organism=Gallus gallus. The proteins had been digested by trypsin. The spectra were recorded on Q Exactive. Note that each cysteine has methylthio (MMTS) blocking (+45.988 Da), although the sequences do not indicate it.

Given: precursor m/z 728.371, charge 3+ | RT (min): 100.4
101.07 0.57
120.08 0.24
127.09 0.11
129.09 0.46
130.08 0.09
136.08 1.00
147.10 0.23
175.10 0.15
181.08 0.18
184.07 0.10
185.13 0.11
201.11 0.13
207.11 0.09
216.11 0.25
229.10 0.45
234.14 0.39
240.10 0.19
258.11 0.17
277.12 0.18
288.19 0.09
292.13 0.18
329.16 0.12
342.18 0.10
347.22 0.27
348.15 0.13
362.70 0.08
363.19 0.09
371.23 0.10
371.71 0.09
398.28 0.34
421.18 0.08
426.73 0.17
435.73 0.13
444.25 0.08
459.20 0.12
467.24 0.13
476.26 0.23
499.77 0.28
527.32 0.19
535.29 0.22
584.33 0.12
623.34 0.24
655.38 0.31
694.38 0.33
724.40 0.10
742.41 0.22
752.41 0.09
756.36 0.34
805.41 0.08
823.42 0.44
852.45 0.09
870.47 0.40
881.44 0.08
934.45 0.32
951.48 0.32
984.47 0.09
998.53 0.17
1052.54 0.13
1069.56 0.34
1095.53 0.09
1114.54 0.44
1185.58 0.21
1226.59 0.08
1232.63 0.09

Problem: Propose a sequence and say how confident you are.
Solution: KGIVEQSQQAYQEAFEISK
Estimated probability: 99%
Competing matches: nothing close

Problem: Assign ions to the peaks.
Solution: F immonium at 120.08 | Y immonium at 136.08 | y2 at 234.14 | internal FE at 277.12 | internal YQ at 292.13 | b7-H2O²⁺ at 362.70 | b7²⁺ at 371.71 | b4 at 398.28 | b8-H2O²⁺ at 426.73 | b8²⁺ at 435.73 | y8-H2O²⁺ at 467.24 | b9²⁺ at 499.77 | b5 at 527.32 | b10²⁺ at 535.29 | y5 at 623.34 | b6 at 655.38 | y6 at 694.38 | b7-H2O at 724.40 | b7 at 742.41 | y13-NH3²⁺ at 756.36 | y7-H2O at 805.41 | y7 at 823.42 | b8-H2O at 852.45 | b8 at 870.47 | y8-NH3 at 934.45 | y8 at 951.48 | b9 at 998.53 | b10-NH3 at 1052.54 | b10 at 1069.56 | y9 at 1114.54 | y10 at 1185.58 | b11 at 1232.63

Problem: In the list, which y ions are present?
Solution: y2, y5, y6, y7, y8, y9 and y10.

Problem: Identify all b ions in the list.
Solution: b4, b5, b6, b7, b8, b9, b10 and b11.

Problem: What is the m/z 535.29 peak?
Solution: You are looking at b10²⁺ at m/z 535.29, which corresponds to the first 10 residues (KGIVEQSQQA), charge 2+.